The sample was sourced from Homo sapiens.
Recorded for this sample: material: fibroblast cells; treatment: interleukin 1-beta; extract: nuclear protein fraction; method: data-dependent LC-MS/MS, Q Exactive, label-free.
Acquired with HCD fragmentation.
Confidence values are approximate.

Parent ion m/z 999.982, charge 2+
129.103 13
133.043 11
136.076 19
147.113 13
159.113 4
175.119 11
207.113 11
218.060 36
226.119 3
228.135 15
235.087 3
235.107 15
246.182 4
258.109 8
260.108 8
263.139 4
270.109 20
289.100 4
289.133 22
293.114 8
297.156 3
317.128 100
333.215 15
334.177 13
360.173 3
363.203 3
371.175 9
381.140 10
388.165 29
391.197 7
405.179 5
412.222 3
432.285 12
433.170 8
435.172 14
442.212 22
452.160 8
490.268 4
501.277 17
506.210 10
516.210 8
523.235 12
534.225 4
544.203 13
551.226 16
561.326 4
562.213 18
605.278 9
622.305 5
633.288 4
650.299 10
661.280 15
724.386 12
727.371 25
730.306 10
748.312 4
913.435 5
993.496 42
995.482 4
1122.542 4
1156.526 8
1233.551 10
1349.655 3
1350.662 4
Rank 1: C[Carbamidomethyl]GVAYVVQEPGDYEVSVK, 0.99
Modifications: carbamidomethylation on C1
Monoisotopic mass: 1997.9404 Da
Share of listed intensity explained: 70%
Protein: Filamin-A (FLNA, P21333)
Position in protein: 2293-2310
Protein's organism: Homo sapiens
Order not fixed by the main ion series: C1-G2, V7-Q8, P10-D12
Annotated peaks:
mz,ion
129.10,y1-H2O
133.04,a1
136.08,imm. Y
147.11,y1
207.11,int(AY-CO)
218.06,b2
228.14,int(VQ)
235.11,int(AY)
246.18,y2
258.11,int(QE)
263.14,int(YV)
270.11,int(PGD)
289.13,a3
293.11,int(YE)
317.13,b3
333.22,y3
334.18,int(VAY)
360.17,a4
388.17,b4
391.20,int(GVAY)
432.29,y4
433.17,int(PGDY)
490.27,int(YVVQ)
523.24,a5
551.23,b5
561.33,y5
562.21,int(PGDYE)
622.31,a6
650.30,b6
661.28,int(PGDYEV)
724.39,y6
993.50,y9
1122.54,y10
1233.55,y11-NH3
1349.66,y12
1350.66,y12 iso1